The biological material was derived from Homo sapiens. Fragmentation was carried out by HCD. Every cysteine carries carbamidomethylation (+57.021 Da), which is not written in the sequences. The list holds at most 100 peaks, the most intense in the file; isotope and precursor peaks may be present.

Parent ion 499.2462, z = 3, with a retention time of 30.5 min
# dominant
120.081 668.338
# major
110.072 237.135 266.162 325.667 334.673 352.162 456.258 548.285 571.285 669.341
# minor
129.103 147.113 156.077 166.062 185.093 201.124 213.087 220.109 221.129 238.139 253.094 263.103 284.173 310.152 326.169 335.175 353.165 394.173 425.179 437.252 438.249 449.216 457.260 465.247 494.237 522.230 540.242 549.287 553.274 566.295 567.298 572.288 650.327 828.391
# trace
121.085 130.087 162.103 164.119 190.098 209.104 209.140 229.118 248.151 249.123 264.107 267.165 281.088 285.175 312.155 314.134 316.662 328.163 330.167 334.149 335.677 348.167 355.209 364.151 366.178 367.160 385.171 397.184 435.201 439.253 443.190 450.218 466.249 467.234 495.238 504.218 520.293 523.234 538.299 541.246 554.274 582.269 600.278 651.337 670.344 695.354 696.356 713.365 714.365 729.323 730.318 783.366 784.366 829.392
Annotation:
147.113  y1 +K
284.173  y2 +H
355.209  y3 +A
456.258  y4 +T
571.285  y5 +D
668.338  y6 +P
334.673  y6++
783.366  y7 +D
237.135  b2 +VH
352.162  b3 +D
465.247  b4 +I
566.295  b5 +T
713.365  b6 +F
828.391  b7 +D
129.103  y1-H2O
130.087  y1-NH3
266.162  y2-H2O
438.249  y4-H2O
553.274  y5-H2O
650.327  y6-H2O
325.667  y6-H2O++
334.149  b3-H2O
548.285  b5-H2O
695.354  b6-H2O
209.140  a2
437.252  a4
538.299  a5
185.093  DP-CO internal
201.124  DI-CO internal
209.104  AH internal
213.087  DP internal
221.129  TF-CO internal
229.118  DI internal
249.123  TF internal
253.094  HD internal
263.103  FD internal
310.152  TAH internal
312.155  DIT-H2O internal
314.134  PDT internal
330.167  DIT internal
364.151  TFD internal
366.178  HDI internal
385.171  PDTA internal
425.179  DTAH internal
522.230  PDTAH internal
110.072  imm(H)
120.081  imm(F)
121.085  imm(F) 13C
238.139  b2 13C
264.107  FD internal 13C
267.165  y2-H2O 13C
285.175  y2 13C
326.169  y6-H2O++ 13C
335.175  y6++ 13C
335.677  y6++ 13C2
353.165  b3 13C
439.253  y4-H2O 13C
457.260  y4 13C
466.249  b4 13C
523.234  PDTAH internal 13C
549.287  b5-H2O 13C
554.274  y5-H2O 13C
567.298  b5 13C
572.288  y5 13C
651.337  y6-H2O 13C
669.341  y6 13C
670.344  y6 13C2
696.356  b6-H2O 13C
714.365  b6 13C
784.366  y7 13C
829.392  b7 13C
Assignment: VHDITFDPDTAHK (99%)
PTMs: none; Chemical formula: C66H98N18O22; Theoretical neutral mass: 1494.7103 Da; Precursor mass error: +4.3 ppm; Intensity explained: 84%; Backbone bonds with an ion: 11 of 12; Organism: Homo sapiens; Observed mass: 1494.717 Da